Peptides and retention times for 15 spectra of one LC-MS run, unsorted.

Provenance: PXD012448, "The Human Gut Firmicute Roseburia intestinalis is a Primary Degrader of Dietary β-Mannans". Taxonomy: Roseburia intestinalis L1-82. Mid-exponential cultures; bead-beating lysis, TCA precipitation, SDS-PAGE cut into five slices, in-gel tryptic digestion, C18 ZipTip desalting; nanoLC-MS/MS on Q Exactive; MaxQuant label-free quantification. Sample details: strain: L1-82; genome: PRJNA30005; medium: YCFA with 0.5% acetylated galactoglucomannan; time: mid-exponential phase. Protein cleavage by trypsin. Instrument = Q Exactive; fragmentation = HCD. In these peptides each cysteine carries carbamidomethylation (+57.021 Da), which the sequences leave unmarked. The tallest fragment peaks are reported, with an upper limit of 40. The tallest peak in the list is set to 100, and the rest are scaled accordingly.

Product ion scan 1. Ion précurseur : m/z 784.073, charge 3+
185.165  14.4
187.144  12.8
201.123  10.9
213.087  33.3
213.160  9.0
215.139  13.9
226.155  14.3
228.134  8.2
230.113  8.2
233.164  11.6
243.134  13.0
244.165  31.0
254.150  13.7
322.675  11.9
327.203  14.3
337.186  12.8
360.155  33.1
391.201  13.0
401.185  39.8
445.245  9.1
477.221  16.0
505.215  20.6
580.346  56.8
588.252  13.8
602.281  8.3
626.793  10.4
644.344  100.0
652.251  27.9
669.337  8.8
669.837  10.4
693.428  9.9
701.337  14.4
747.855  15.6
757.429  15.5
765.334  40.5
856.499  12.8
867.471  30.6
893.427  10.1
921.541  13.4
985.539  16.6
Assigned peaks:
644.344 → y6
580.346 → y6-CH4SO
765.334 → b6
401.185 → PGVM[Oxidation] internal
213.087 → PD internal
360.155 → PDF internal
244.165 → y2
652.251 → b5
505.215 → b4
985.539 → y9
477.221 → a4
747.855 → b12 2+
757.429 → y7
701.337 → b6-CH4SO
185.165 → VL-CO internal
327.203 → y3-CH4SO
226.155 → y2-H2O
215.139 → IE-CO internal
588.252 → b5-CH4SO
254.150 → PGV internal
921.541 → y9-CH4SO
243.134 → IE internal
391.201 → y3
856.499 → y8
322.675 → y6 2+
626.793 → b10 2+
893.427 → b7
693.428 → y7-CH4SO
213.160 → VL internal
602.281 → PDFIE internal
Best candidate: [Gln->pyro-Glu]-QQQHM[Oxidation]IKPDFIEVLPGVM[Oxidation]PK (confidence 99%)
Retention time: 39.1 min

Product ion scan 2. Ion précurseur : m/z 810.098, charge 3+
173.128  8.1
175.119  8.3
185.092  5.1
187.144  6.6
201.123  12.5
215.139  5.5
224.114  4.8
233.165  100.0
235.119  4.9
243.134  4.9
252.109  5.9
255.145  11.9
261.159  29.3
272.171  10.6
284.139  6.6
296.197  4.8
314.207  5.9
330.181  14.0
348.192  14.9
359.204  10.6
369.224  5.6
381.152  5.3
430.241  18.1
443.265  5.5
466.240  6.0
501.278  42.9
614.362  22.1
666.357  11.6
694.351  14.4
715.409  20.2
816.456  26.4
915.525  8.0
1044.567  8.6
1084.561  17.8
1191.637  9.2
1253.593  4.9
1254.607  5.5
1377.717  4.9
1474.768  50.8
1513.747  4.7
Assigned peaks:
233.165 → a2
1474.768 → y13
501.278 → y5
261.159 → b2
816.456 → y8
614.362 → y6
715.409 → y7
430.241 → y4
1084.561 → y19 2+
348.192 → b3
330.181 → b3-H2O
201.123 → IS internal
255.145 → y2-NH3
272.171 → y2
359.204 → y3
1191.637 → y11
1044.567 → y10
175.119 → y1
173.128 → IS-CO internal
915.525 → y9
284.139 → PW internal
187.144 → TI-CO internal
252.109 → NH internal
314.207 → ISL internal
443.265 → b4-H2O
215.139 → TI internal
381.152 → ENH internal
185.092 → SP internal
1377.717 → y12
235.119 → HP internal
243.134 → LE internal
224.114 → NH-CO internal
296.197 → ISL-H2O internal
1513.747 → b12
Best candidate: FISLLENHPWFEVTTIAASPR (confidence 99%)
Retention time: 54.8 min

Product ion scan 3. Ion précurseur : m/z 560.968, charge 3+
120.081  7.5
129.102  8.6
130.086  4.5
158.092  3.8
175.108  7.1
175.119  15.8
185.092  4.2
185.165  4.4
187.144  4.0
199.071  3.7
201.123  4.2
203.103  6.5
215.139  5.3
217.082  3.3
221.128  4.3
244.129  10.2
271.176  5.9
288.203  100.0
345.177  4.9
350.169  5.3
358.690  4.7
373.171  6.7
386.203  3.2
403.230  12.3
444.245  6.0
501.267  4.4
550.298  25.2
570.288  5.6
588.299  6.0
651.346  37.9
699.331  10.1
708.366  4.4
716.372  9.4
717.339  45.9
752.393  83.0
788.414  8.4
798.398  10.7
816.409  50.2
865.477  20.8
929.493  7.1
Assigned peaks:
288.203 → y2
752.393 → y6
816.409 → b8
717.339 → b7
651.346 → y5
550.298 → y4
865.477 → y7
175.119 → y1
403.230 → y3
798.398 → b8-H2O
244.129 → b2
699.331 → b7-H2O
788.414 → a8
120.081 → immonium F
929.493 → b9
175.108 → TT-CO internal
373.171 → DTVG internal
203.103 → TT internal
444.245 → b4
588.299 → b6
271.176 → y2-NH3
570.288 → b6-H2O
215.139 → IT internal
350.169 → b7-H2O 2+
345.177 → b3
501.267 → b5
201.123 → TV internal
185.092 → TT-H2O internal
187.144 → IT-CO internal
158.092 → y1-NH3
199.071 → DT-H2O internal
217.082 → DT internal
386.203 → y3-NH3
Best candidate: KDTVGSEVITTFDLR (confidence 99%)
Retention time: 34.5 min

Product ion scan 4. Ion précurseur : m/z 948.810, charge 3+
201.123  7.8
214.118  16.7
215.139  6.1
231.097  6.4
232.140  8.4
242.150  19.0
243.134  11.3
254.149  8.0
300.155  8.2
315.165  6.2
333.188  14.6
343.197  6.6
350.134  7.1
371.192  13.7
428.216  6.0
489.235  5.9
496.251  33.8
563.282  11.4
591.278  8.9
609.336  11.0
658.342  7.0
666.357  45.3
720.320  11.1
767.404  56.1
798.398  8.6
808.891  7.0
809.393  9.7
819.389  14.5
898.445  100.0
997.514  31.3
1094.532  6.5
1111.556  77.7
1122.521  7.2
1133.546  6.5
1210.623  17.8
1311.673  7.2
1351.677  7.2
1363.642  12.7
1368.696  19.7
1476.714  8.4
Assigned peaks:
898.445 → y8
1111.556 → y10
767.404 → y7
666.357 → y6
496.251 → y4
997.514 → y9
1368.696 → y13
242.150 → b3
1210.623 → y11
214.118 → VN internal
333.188 → y3
819.389 → b8
371.192 → b4
1363.642 → b13
563.282 → a6
243.134 → LE internal
720.320 → b7
609.336 → y5
809.393 → b16-H2O 2+ isotope
591.278 → b6
1476.714 → b14
232.140 → y2
300.155 → GLE internal
201.123 → TV internal
1311.673 → y12
1351.677 → y13-NH3
350.134 → EGY internal
808.891 → b16-H2O 2+
343.197 → a4
1094.532 → y10-NH3
1133.546 → b11
231.097 → ET internal
315.165 → GKE internal
215.139 → LE-CO internal
428.216 → b5
Best candidate: AGLEGYEVGKETELGTVNVMTGIYTGR (confidence 99%)
Retention time: 44.7 min

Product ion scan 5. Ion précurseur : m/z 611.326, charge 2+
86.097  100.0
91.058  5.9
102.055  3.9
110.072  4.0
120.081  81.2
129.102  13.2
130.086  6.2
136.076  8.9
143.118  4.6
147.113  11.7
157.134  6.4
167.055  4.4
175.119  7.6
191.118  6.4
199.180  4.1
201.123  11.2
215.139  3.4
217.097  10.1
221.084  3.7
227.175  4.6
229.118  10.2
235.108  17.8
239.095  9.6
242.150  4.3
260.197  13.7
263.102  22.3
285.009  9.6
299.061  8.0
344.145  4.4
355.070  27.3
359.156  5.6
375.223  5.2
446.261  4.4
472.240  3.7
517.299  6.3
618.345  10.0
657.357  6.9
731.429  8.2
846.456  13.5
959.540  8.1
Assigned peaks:
86.097 → immonium L/I
120.081 → immonium F
263.102 → b2
235.108 → a2
260.197 → y2
846.456 → y8
129.102 → y1-H2O
147.113 → y1
201.123 → DI-CO internal
229.118 → DI internal
618.345 → y6
731.429 → y7
959.540 → y9
517.299 → y5
130.086 → y1-NH3
359.156 → TAAD internal
375.223 → y3
344.145 → DID internal
446.261 → y4
215.139 → LT internal
Best candidate: FDIDLTAADLK (confidence 99%)
Retention time: 44.0 min

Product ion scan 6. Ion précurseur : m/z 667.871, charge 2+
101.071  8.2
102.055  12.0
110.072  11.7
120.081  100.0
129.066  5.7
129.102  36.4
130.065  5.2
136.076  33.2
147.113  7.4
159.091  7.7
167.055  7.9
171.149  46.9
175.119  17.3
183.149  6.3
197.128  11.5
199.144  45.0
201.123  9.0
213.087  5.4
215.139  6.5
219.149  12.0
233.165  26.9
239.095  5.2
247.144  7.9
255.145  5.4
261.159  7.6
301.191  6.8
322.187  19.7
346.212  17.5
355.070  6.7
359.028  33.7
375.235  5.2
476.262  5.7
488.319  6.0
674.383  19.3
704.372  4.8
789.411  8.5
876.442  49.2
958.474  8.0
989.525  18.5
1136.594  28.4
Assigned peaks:
120.081 → immonium F
876.442 → y8
171.149 → a2
199.144 → b2
1136.594 → y10
233.165 → FI-CO internal
674.383 → y6
989.525 → y9
346.212 → b3
175.119 → y1
219.149 → VF-CO internal
102.055 → immonium E
201.123 → IS internal
789.411 → y7
247.144 → VF internal
261.159 → FI internal
488.319 → y4
375.235 → y3
Best candidate: VVFISDGEISLR (confidence 99%)
Retention time: 41.3 min

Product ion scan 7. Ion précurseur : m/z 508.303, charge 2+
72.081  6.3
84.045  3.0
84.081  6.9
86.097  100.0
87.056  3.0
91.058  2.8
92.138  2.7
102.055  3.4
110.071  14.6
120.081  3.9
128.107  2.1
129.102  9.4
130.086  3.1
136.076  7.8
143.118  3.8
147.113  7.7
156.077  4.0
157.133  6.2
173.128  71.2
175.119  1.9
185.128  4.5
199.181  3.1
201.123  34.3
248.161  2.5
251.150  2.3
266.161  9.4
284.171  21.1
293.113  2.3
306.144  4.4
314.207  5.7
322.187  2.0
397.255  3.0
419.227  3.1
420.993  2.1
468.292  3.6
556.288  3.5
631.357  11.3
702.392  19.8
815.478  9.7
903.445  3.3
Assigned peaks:
86.097 → immonium L/I
173.128 → a2
201.123 → b2
284.171 → y2
702.392 → y6
110.071 → immonium H
631.357 → y5
815.478 → y7
129.102 → y1-H2O
266.161 → y2-H2O
136.076 → immonium Y
147.113 → y1
84.081 → immonium K-NH3
157.133 → IA-CO internal
314.207 → b3
185.128 → IA internal
306.144 → AYA internal
468.292 → y4
419.227 → IAYA internal
130.086 → y1-NH3
397.255 → y3
251.150 → IH internal
322.187 → AIH internal
Best candidate: SLIAYAIHK (confidence 99%)
Retention time: 21.6 min

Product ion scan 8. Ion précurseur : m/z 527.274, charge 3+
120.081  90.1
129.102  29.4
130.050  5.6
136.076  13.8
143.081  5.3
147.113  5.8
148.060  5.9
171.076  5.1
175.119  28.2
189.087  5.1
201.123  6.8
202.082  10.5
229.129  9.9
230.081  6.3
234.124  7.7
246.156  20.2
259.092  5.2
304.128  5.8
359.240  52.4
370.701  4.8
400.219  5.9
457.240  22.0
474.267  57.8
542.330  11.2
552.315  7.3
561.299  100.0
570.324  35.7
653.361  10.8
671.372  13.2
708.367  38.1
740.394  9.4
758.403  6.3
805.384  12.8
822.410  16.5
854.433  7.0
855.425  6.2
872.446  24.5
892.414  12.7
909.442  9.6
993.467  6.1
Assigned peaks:
561.299 → y5
120.081 → immonium F
474.267 → y4
359.240 → y3
708.367 → y6
570.324 → b6
175.119 → y1
872.446 → b9
457.240 → b5
246.156 → y2
822.410 → y7
671.372 → b7
805.384 → y7-NH3
892.414 → y8-NH3
542.330 → a6
653.361 → b7-H2O
202.082 → SN internal
229.129 → y2-NH3
909.442 → y8
740.394 → b8-H2O
552.315 → b6-H2O
854.433 → b9-H2O
758.403 → b8
855.425 → b9-NH3
993.467 → y9-NH3
400.219 → b4
143.081 → AA internal
171.076 → TS-H2O internal
189.087 → TS internal
370.701 → b8-H2O 2+
Best candidate: KAAEGLTSNFSDIAR (confidence 99%)
Retention time: 22.4 min

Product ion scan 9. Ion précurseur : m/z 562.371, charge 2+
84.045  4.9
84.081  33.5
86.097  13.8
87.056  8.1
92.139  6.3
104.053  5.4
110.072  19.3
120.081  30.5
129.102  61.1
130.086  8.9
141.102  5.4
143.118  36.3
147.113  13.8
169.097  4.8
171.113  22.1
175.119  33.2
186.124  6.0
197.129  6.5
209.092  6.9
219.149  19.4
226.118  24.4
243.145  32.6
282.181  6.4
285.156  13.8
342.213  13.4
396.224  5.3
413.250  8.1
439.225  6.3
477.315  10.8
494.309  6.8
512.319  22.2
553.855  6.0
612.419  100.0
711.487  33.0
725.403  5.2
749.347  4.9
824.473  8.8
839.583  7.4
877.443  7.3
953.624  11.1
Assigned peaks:
612.419 → y5
143.118 → a2
84.081 → immonium K-NH3
175.119 → y1
711.487 → y6
243.145 → NK internal
512.319 → b5
171.113 → b2
86.097 → immonium L/I
285.156 → b3
342.213 → VNK internal
953.624 → y8
477.315 → y8 2+
87.056 → immonium N
413.250 → b4
839.583 → y7
494.309 → b5-H2O
197.129 → VP internal
553.855 → precursor-NH3 2+
396.224 → b4-NH3
Best candidate: AVNKVPVLKR (confidence 99%)
Retention time: 13.7 min

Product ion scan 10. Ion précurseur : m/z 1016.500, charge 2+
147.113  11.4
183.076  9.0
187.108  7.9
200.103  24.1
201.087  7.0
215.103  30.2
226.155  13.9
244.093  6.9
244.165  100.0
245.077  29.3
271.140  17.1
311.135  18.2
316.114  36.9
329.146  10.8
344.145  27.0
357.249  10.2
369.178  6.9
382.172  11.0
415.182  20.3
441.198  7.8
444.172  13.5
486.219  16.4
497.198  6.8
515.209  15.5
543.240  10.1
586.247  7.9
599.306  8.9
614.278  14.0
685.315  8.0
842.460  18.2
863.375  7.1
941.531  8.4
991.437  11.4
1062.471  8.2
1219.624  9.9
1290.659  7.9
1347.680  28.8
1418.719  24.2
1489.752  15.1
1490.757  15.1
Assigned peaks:
244.165 → y2
316.114 → DEA internal
215.103 → b2
245.077 → DE internal
1347.680 → y13
344.145 → b3
1418.719 → y14
200.103 → AQ internal
415.182 → b4
311.135 → EAQ-H2O internal
842.460 → y8
271.140 → AQA internal
1489.752 → y15
1490.757 → y15 isotope
614.278 → b6
226.155 → y2-H2O
444.172 → DEAQ internal
147.113 → y1
329.146 → EAQ internal
357.249 → y3
543.240 → b5
1219.624 → y11
183.076 → EA-H2O internal
941.531 → y9
685.315 → b7
1290.659 → y12
187.108 → a2
201.087 → EA internal
244.093 → GAD internal
Best candidate: VDEAQAAGADYVGGEELIPK (confidence 99%)
Retention time: 36.6 min

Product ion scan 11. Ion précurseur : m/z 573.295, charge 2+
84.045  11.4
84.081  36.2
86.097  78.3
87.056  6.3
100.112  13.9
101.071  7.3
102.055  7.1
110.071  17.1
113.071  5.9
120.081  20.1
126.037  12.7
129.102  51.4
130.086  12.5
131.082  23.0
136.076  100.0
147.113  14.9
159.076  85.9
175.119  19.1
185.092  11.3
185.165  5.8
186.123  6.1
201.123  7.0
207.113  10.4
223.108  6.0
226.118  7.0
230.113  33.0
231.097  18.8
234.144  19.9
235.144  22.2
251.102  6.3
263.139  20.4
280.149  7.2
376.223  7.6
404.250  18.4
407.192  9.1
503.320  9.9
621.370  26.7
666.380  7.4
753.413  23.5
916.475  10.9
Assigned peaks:
136.076 → immonium Y
159.076 → b2
86.097 → immonium L/I
129.102 → y1-H2O
84.081 → immonium K-NH3
230.113 → b3
753.413 → y7
131.082 → a2
235.144 → YV-CO internal
263.139 → YV internal
234.144 → y2
404.250 → y4
147.113 → y1
130.086 → y1-NH3
916.475 → y8
503.320 → y5
407.192 → SYVG internal
666.380 → y6
201.123 → IS internal
251.102 → YS internal
223.108 → YS-CO internal
Best candidate: TGAYSYVGISK (confidence 99%)
Retention time: 20.9 min

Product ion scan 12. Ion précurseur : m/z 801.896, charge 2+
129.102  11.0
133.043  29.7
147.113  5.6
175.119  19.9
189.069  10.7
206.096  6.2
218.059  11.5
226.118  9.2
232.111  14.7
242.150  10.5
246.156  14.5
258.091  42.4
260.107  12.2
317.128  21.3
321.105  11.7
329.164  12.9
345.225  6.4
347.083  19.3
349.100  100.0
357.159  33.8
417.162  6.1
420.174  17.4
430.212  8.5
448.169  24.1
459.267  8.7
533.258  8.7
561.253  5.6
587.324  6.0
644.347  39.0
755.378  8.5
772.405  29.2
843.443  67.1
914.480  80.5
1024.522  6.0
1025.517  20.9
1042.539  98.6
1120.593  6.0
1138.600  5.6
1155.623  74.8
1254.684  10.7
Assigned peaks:
349.100 → b3
1042.539 → y10
914.480 → y9
1155.623 → y11
843.443 → y8
644.347 → y6
133.043 → immonium C(cam)
772.405 → y7
448.169 → b4
317.128 → GCV internal
1025.517 → y10-NH3
175.119 → y1
420.174 → a4
232.111 → CV-CO internal
246.156 → y2
260.107 → CV internal
321.105 → a3
218.059 → GC internal
1254.684 → y12
189.069 → b2
242.150 → IQ internal
459.267 → y4
533.258 → a5
430.212 → GCVI internal
755.378 → y7-NH3
345.225 → y3
587.324 → y5
561.253 → b5
1138.600 → y11-NH3
Best candidate: MGCVIQAAQGQNVAR (confidence 99%)
Retention time: 20.0 min

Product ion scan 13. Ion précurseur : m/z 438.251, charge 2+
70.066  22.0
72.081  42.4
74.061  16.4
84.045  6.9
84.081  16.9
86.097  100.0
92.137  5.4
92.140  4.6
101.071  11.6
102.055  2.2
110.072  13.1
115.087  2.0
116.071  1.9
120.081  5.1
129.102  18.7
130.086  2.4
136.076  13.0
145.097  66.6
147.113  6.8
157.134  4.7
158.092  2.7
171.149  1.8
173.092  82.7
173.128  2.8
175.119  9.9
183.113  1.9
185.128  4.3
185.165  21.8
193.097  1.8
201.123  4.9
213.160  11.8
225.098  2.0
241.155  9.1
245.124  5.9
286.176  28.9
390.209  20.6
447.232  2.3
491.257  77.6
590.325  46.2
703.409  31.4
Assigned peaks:
86.097 → immonium L/I
173.092 → b2
491.257 → y5
145.097 → a2
590.325 → y6
72.081 → immonium V
703.409 → y7
286.176 → b3
185.165 → LV-CO internal
390.209 → y4
74.061 → a1
213.160 → LV internal
175.119 → y1
245.124 → y2-NH3
201.123 → VT internal
157.134 → AL-CO internal
185.128 → AL internal
173.128 → VT-CO internal
158.092 → y1-NH3
183.113 → VT-H2O internal
Best candidate: TALVTGASR (confidence 99%)
Retention time: 14.2 min

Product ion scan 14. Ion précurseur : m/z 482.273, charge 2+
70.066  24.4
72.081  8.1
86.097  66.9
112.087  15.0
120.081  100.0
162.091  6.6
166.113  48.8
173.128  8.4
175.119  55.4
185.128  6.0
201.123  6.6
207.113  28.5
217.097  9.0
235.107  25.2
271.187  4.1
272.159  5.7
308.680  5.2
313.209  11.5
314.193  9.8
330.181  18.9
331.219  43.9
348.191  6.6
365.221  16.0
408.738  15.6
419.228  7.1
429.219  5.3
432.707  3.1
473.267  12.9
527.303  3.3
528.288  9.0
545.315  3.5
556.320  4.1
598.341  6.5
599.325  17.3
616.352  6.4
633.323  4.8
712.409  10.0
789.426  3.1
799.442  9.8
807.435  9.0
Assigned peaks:
120.081 → immonium F
86.097 → immonium L/I
175.119 → y1
331.219 → y2
207.113 → a2
235.107 → b2
330.181 → b3-H2O
599.325 → y5-NH3
365.221 → y6 2+
408.738 → y7 2+
112.087 → immonium R-NH3
473.267 → precursor-H2O 2+
313.209 → y2-H2O
712.409 → y6-NH3
314.193 → y2-NH3
799.442 → y7-NH3
217.097 → b2-H2O
528.288 → y4-NH3
173.128 → SL-CO internal
72.081 → immonium V
419.228 → b4
201.123 → SL internal
348.191 → b3
598.341 → y5-H2O
616.352 → y5
185.128 → LA internal
272.159 → SLA internal
429.219 → y3-NH3
308.680 → y5 2+
633.323 → b6
545.315 → y4
527.303 → y4-H2O
789.426 → b7
Best candidate: FSLAVDRR (confidence 99%)
Retention time: 17.8 min

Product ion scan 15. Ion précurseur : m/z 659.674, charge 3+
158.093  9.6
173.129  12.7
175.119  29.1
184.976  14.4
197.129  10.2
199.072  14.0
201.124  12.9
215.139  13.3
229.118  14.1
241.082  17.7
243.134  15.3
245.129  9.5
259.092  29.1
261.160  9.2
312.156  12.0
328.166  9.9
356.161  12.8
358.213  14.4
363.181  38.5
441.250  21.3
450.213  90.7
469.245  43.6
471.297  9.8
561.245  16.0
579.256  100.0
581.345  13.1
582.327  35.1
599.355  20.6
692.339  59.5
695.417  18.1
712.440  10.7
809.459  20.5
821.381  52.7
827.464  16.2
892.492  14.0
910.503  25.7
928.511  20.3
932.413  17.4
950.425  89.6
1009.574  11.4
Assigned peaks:
579.256 → y5
450.213 → y4
950.425 → y8
692.339 → y6
821.381 → y7
469.245 → b4-NH3
363.181 → y3
582.327 → b5-NH3
175.119 → y1
259.092 → EE internal
910.503 → b8-H2O
599.355 → b5
809.459 → b7-H2O
928.511 → b8
695.417 → b6-NH3
241.082 → EE-H2O internal
932.413 → y8-H2O
827.464 → b7
561.245 → y5-H2O
243.134 → EL internal
358.213 → PFL internal
229.118 → ID internal
215.139 → EL-CO internal
581.345 → b5-H2O
201.124 → TV internal
356.161 → b3-NH3
173.129 → TV-CO internal
1009.574 → b9-H2O
712.440 → b6
471.297 → PFLL internal
158.093 → y1-NH3
245.129 → PF internal
261.160 → FL internal
Best candidate: QPFLLIDTVEELESGMR (confidence 99%)
Retention time: 68.0 min